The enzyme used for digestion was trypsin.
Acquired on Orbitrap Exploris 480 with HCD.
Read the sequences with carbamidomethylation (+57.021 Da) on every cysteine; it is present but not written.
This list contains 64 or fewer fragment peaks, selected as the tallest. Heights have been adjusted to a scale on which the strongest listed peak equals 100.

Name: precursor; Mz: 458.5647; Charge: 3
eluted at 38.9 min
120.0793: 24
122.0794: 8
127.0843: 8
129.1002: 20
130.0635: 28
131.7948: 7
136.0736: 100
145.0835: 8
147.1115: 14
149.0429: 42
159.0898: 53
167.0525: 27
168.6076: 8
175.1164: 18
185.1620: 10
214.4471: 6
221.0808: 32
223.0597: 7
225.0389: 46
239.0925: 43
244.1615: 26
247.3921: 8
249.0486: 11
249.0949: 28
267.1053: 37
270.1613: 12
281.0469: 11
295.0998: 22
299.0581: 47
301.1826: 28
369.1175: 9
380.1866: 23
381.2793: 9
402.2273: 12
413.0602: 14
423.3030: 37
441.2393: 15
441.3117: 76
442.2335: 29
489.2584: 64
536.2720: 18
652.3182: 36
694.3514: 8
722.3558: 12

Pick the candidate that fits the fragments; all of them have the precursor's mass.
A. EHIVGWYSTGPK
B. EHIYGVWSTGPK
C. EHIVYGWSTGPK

A, that is, EHIVGWYSTGPK.

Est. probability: 0.99
Peak identities:
147.1115	y1
244.1615	y2
301.1826	y3
402.2273	y4
489.2584	y5
652.3182	y6
267.1053	b2
380.1866	b3
536.2720	b5
722.3558	b6
129.1002	y1-18
249.0949	b2-18
694.3514	a6
136.0736	imm Y
159.0898	imm W